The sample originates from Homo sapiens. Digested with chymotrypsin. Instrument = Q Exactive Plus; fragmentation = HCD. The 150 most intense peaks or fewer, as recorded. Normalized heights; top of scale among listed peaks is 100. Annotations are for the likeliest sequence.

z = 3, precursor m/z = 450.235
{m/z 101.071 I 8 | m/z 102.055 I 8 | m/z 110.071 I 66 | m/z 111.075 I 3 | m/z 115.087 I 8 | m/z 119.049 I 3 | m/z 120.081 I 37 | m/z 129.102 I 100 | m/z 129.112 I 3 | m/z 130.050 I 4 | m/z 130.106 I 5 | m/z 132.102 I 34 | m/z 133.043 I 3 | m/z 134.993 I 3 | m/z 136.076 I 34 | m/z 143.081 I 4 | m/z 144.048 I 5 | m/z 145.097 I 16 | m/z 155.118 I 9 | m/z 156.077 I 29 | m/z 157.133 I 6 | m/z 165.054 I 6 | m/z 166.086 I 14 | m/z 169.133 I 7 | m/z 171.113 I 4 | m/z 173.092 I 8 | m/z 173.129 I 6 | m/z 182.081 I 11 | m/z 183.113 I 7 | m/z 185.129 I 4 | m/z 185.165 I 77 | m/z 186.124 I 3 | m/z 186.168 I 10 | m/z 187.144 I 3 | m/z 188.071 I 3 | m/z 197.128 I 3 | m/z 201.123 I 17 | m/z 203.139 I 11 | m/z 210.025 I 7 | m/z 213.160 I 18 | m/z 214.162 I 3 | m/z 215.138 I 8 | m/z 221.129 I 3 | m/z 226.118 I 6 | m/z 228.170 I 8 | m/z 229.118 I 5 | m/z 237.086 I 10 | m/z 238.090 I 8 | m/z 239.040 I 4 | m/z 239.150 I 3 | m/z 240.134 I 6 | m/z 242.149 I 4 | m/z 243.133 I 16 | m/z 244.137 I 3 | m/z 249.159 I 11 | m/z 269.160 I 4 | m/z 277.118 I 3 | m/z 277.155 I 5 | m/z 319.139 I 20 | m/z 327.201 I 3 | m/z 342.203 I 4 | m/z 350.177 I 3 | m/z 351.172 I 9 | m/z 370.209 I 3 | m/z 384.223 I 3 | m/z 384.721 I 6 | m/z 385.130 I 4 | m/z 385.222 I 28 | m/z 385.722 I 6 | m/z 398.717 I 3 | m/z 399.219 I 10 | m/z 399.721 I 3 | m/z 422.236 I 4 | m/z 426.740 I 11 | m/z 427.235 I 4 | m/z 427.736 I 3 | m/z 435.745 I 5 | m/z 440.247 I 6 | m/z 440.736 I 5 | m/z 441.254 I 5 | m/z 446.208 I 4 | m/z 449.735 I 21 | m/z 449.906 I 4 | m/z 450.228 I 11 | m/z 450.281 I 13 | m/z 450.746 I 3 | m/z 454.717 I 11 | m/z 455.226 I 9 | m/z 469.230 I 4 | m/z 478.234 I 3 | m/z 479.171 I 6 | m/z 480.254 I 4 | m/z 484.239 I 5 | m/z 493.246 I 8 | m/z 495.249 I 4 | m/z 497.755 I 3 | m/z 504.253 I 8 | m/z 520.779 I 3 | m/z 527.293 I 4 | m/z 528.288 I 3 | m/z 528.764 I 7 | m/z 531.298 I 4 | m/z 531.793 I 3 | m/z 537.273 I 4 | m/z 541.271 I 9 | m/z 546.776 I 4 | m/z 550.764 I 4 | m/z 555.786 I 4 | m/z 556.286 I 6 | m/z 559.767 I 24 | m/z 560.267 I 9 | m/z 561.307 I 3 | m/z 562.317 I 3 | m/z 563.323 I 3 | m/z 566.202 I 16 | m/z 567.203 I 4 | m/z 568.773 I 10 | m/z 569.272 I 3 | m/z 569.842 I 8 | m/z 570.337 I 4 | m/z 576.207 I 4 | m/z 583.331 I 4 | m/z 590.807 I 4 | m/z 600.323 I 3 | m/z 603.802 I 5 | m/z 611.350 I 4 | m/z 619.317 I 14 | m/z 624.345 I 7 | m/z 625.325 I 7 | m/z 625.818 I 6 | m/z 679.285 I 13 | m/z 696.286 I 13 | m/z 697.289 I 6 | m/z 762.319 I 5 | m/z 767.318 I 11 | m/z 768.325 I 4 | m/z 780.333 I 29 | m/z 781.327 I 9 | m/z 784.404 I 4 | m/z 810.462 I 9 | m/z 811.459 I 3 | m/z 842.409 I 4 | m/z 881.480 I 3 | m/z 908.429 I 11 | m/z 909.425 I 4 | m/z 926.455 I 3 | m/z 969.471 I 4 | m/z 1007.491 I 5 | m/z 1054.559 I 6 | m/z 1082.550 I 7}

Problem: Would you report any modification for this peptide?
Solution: Yes. To be listed: carbamidomethylation on C9.

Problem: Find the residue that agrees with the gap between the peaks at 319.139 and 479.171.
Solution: The spacing of 160.032 matches cysteine (C) with carbamidomethylation, whose residue mass is 160.031.

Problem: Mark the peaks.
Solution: a2 185.165, Imm-H 110.071, Imm-Y 136.076, y6 780.333, y9-H2O 2+ 559.767, y2 319.139, b2 213.160, y4 566.202, y5 679.285, y7 2+ 454.717, y1 182.081, y7 908.429, a2 isotope 186.168, y9 2+ 568.773, y9-H2O 2+ isotope 560.267, y8 2+ 504.253, Imm-E 102.055, y3 479.171, y8 1007.491, y6-H2O 762.319, y7 isotope 909.425, y8-H2O 2+ 495.249, b3 342.203, int. SC(+57.02)H 385.130, y7-NH3 2+ 446.208, y4 isotope 567.203, Imm-C(cam) 133.043, b2 isotope 214.162, Imm-H isotope 111.075, y9 2+ isotope 569.272

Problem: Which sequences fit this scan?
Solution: VIEVKTISC(+57.02)HY (almost certain)

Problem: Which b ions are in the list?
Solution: b2 and b3.

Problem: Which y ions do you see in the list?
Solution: y1, y2, y3, y4, y5, y6, y7, y8 and y9.

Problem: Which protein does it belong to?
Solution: Dendrin (DDN, O94850), residues 35 to 45.

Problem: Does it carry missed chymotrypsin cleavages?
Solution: There are none.